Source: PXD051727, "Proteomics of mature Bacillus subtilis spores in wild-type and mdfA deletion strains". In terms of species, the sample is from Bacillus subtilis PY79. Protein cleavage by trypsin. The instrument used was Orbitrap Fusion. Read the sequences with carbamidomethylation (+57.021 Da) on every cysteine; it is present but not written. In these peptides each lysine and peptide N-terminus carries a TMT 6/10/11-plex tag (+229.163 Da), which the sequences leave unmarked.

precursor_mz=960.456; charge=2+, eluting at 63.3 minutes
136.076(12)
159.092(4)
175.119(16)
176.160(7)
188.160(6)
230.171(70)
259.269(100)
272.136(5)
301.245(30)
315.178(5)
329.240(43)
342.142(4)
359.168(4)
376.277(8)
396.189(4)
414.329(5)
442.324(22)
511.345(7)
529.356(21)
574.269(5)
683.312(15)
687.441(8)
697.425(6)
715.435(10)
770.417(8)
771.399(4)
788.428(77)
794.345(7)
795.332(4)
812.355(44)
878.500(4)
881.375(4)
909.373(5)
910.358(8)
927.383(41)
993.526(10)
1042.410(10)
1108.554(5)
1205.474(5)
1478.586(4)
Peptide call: VISWYDN(deam)ESGYSNR
Probability correct: 99%
Mods: deamidation on N7
Elemental formula: C82[13C]4H123N20[15N]O29
Backbone bonds with an ion: 9 of 13
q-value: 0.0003
Protein: Glyceraldehyde-3-phosphate dehydrogenase 1 (gapA, P09124)
Species: Bacillus subtilis
Neutral mass: 1918.897 Da
Peaks accounted for: {"175.12": "y(1)", "683.31": "y(6)", "812.36": "y(7)", "927.38": "y(8)", "1042.41": "y(9)", "1205.47": "y(10)", "1478.59": "y(12)", "329.24": "b(1)", "442.32": "b(2)", "529.36": "b(3)", "715.44": "b(4)", "878.50": "b(5)", "993.53": "b(6)", "1108.55": "b(7)", "272.14": "y(2)-NH3", "359.17": "y(3)-NH3", "794.35": "y(7)-H2O", "795.33": "y(7)-NH3", "909.37": "y(8)-H2O", "910.36": "y(8)-NH3", "511.35": "b(3)-H2O", "697.43": "b(4)-H2O", "301.25": "a(1)", "414.33": "a(2)", "687.44": "a(4)", "136.08": "Imm-Y", "159.09": "Imm-W", "230.17": "tag ion"}